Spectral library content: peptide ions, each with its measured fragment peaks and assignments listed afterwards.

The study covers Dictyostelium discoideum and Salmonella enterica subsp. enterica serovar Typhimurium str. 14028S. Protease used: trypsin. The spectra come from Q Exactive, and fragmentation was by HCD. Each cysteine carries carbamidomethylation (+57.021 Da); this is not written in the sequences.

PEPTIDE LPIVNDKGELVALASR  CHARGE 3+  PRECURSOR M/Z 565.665
110.071  419
120.080  1108
129.102  1843
130.065  583
136.075  779
143.117  811
147.112  576
157.133  438
159.076  997 internal AS
159.091  507
171.148  1998
175.118  1355 y1+
183.148  9999 a2+
185.164  1621 internal IV-CO
187.070  738 internal GE
199.143  774
199.180  413
211.143  5766 b2+
213.159  991 internal IV
244.128  460 internal DK
268.164  1009
273.133  1351
301.128  1094
310.211  759 internal PIV
324.226  646 b3+
333.187  1875 y3+
353.251  627
414.212  421
427.219  486
436.228  1793
446.270  2851 y4+
466.251  4614
469.765  926
483.765  898 b9++
501.236  529
517.307  6674 y5+
519.299  1221
522.310  1080 y10++
526.310  467
527.967  1589 y15+++
533.295  403
539.278  431 internal PIVND
544.305  459
551.254  2137
616.375  3293 y6+
636.847  1446 y12++
686.379  3725 y13++
714.374  1437
715.377  2812
721.359  4689
729.460  1416 y7+
742.921  2318 y14++
748.391  669
756.379  534
791.447  1324 y15++
827.454  517
828.465  823
834.443  1263
858.498  568 y8+
915.519  3061 y9+
931.494  1810
966.518  698 b9+
1043.602  394
1272.654  405
How sure: near certain, 99%

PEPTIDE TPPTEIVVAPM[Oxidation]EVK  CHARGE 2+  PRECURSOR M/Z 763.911
101.071  281
129.102  1197 y1-H2O+
130.086  400 y1-NH3+
136.075  1380
147.112  1483 y1+
153.102  388
155.081  887
171.112  9999 a2+
175.118  380
178.053  805
181.096  736 b2-H2O+
183.149  318
199.107  6069 b2+
200.102  330
207.112  1722
210.024  408
231.096  308 internal TE
235.108  1254
246.181  390 y2+
278.148  1133 b3-H2O+
296.159  734 b3+
310.138  1056 internal PTE-H2O
328.149  1758 internal PTE
374.138  1173 internal PM[Oxidation]E
379.198  363 b4-H2O+
425.200  1103 internal PPTE
441.234  1278 internal PTEI
473.204  421 internal PM[Oxidation]EV
486.288  1153
508.237  768 b5-H2O+
526.249  1067 b5+
538.285  1066 internal PPTEI
540.297  830 internal PTEIV
544.245  292
555.312  2107 y5-CH4SO+
611.339  807
619.310  4909 y5+
621.322  714 b6-H2O+
626.352  1404 y6-CH4SO+
637.350  383 internal PPTEIV
639.343  898
681.386  3784 y13-CH4SO++
690.346  3203 y6+
704.374  328 y13-H2O++
710.398  682
713.385  7558 y13++
720.385  313 b7-H2O+
725.419  1410 y7-CH4SO+
731.391  1322
736.413  296
738.402  359 b7+
754.906  623 precursor-H2O++
789.417  3110 y7+
807.452  817
824.481  1376 y8-CH4SO+
888.480  3142 y8+
908.504  348 b9+
937.563  885 y9-CH4SO+
1001.569  1836 y9+
1066.609  393 y10-CH4SO+
1130.595  816 y10+
1231.636  400
1264.708  2639 y12-CH4SO+
1328.706  4326 y12+
How sure: near certain, 99%

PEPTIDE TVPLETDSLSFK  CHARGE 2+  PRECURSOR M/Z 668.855
101.071  2273
110.072  564
117.065  680
120.081  2744 immonium F
129.102  2114 y1-H2O+
130.049  740
130.086  887 y1-NH3+
136.075  3740
147.076  2112
147.113  2483 y1+
169.134  825
171.113  668
173.128  9257 a2+
178.053  2262
183.149  9999
185.165  811
187.144  2676
193.096  547
197.128  5776
198.124  651
199.181  842
201.123  2712 b2+
210.025  762
211.144  4934
215.138  1885
216.133  6249
218.113  2285
221.128  944
224.027  820
228.134  2241
242.149  666
244.092  705
244.128  2018
294.179  722 y2+
298.173  693 b3+
306.181  816
324.101  609
340.190  3156
341.218  798
344.197  3098
355.070  692
359.028  1994
361.025  2397
381.212  931 y3+
441.232  597 internal PLET
556.265  566
560.268  541
568.794  6542 y10++
581.326  888 y5+
647.319  745
696.352  643 y6+
770.408  588
780.351  882
797.402  3418 y7+
817.408  690
874.423  1016
881.407  2920
894.499  1028
908.443  862 y8-H2O+
926.442  8798 y8+
1039.522  3166 y9+
1094.557  2893
1136.581  4035 y10+
1137.568  2031
How sure: near certain, 99%

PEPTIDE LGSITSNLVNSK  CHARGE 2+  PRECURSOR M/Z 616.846
102.055  425
119.049  507
120.081  714
129.102  1539 y1-H2O+
130.087  548 y1-NH3+
143.118  1182 a2+
145.060  483 internal GS
147.112  1623 y1+
155.117  1171
171.112  4052 b2+
173.128  4006 internal SI-CO
175.119  760
183.112  973 internal SI-H2O
185.164  1262 internal LV-CO
187.143  432 internal IT-CO
197.128  412 internal IT-H2O
201.123  4543 internal SI
211.107  538
212.139  702
213.123  478
213.158  570 internal LV
215.139  679 internal IT
229.117  2070
230.149  584 a3+
231.097  435
234.144  2353 y2+
240.133  3801 b3-H2O+
258.144  4494 b3+
259.092  752
288.203  590
303.128  468 internal TSN
315.164  829 internal SNL
324.191  697
325.223  2507
331.160  1003 y3-NH3+
333.212  916
341.182  669
343.233  1160
348.187  4809 y3+
353.218  837 b4-H2O+
359.191  690 internal GSIT
360.103  568
416.213  1123 internal ITSN
432.279  463
447.255  2431 y4+
459.171  987
515.280  493
522.786  1384 y10-H2O++
558.234  605
560.338  962 y5+
561.330  552
674.381  1611 y6+
675.375  427
761.413  4809 y7+
791.374  2607
844.448  635 y8-H2O+
845.436  814 y8-NH3+
860.360  505
862.460  9999 y8+
890.442  1643
975.548  1260 y9+
1003.525  939
1062.571  1005 y10+
1119.594  2219 y11+
How sure: near certain, 99%

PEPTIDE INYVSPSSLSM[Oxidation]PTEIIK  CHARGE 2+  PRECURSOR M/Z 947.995
120.080  1254
129.102  984 y1-H2O+
136.075  1972 immonium Y
147.112  1494 y1+
173.127  1544 internal SL-CO
175.118  458
183.112  399 internal SL-H2O
185.091  427 internal SP
187.107  317 internal VS
200.138  325 a2+
201.122  399 internal SL
211.107  469 b2-NH3+
228.133  9999 b2+
233.164  584
235.143  545 internal YV-CO
250.117  494 internal NY-CO
260.196  491 y2+
261.159  404
263.137  352 internal YV
278.112  1396 internal NY
315.164  460
332.159  307 internal YVS-H2O
346.174  998
350.169  1285 internal YVS
367.195  313
377.182  921 internal NYV
391.195  7890 b3+
391.234  394
434.236  387
445.242  453
446.199  344
462.269  410 a4+
464.208  437 internal NYVS
478.228  361
490.263  525 b4+
506.260  994
554.307  388
560.265  317 b5-NH3+
627.845  354 y12-CH4SO++
659.845  1379 y12++
700.422  3396 y6+
703.358  326 y13++
870.483  348 y8-CH4SO+
934.475  1126 y8+
991.458  436
1047.554  371 y9+
1059.483  337
1092.515  522
1157.628  350 y11-CH4SO+
1180.590  441
1221.609  574 y11+
1254.683  3401 y12-CH4SO+
1255.666  1109
1272.696  423
1291.669  296
1318.689  4338 y12+
1319.663  1570
1341.729  2531
1351.579  421
1352.605  369
1405.721  3112 y13+
1406.692  583
1440.794  454 y14-CH4SO+
1504.771  315 y14+
How sure: near certain, 99%